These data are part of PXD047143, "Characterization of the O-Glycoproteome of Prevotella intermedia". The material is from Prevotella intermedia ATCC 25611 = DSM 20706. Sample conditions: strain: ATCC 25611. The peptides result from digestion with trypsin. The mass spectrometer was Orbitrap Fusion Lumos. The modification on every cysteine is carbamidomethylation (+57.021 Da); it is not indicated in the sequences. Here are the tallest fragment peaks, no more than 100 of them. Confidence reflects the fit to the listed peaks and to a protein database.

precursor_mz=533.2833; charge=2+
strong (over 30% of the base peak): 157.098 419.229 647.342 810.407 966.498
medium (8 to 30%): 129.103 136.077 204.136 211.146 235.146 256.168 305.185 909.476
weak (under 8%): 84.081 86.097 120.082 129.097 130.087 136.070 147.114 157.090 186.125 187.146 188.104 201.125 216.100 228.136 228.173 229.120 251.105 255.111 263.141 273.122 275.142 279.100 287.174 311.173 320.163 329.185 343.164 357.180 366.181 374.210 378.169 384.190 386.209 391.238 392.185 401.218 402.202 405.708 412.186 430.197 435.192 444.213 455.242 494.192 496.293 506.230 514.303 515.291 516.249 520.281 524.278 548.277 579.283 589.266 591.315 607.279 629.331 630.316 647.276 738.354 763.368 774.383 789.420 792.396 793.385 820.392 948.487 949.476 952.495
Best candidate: VGVYDINTGK (confidence 0.99)
Precursor mass error: +1.7 ppm; Backbone bonds with an ion: 8 of 9; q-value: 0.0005; Measured neutral mass: 1064.552 Da; Termini: one end was not made by the enzyme; Residues the ladder does not order: D5-I6
Peaks accounted for: [(84.081, "imm(K-NH3)"), (86.097, "imm(L/I)"), (129.103, "a(2)"), (130.087, "y(1)-NH3"), (136.077, "imm(Y)"), (147.114, "y(1)"), (157.098, "b(2)"), (186.125, "y(2)-H2O"), (188.104, "NT-CO internal"), (201.125, "DI-CO internal"), (204.136, "y(2)"), (216.100, "NT internal"), (228.136, "IN internal"), (228.173, "a(3)"), (229.120, "DI internal"), (235.146, "VY-CO internal"), (251.105, "YD-CO internal"), (255.111, "NTG-H2O internal"), (256.168, "b(3)"), (263.141, "VY internal"), (273.122, "NTG internal"), (279.100, "YD internal"), (287.174, "y(3)-H2O"), (305.185, "y(3)"), (311.173, "INT-H2O internal"), (320.163, "GVY internal"), (329.185, "INT internal"), (343.164, "DIN internal"), (378.169, "VYD internal"), (386.209, "INTG internal"), (391.238, "a(4)"), (392.185, "YDI internal"), (401.218, "b(4)-H2O"), (402.202, "y(4)-NH3"), (405.708, "y(7)^2+"), (419.229, "b(4)"), (435.192, "GVYD internal"), (444.213, "DINT internal"), (455.242, "y(8)^2+"), (506.230, "YDIN internal"), (514.303, "y(5)-H2O"), (515.291, "y(5)-NH3"), (516.249, "b(5)-H2O"), (524.278, "p-H2O^2+"), (629.331, "b(6)-H2O"), (630.316, "y(6)-NH3"), (647.342, "b(6)"), (792.396, "y(7)-H2O"), (793.385, "y(7)-NH3"), (810.407, "y(7)"), (909.476, "y(8)"), (948.487, "y(9)-H2O"), (949.476, "y(9)-NH3"), (966.498, "y(9)")]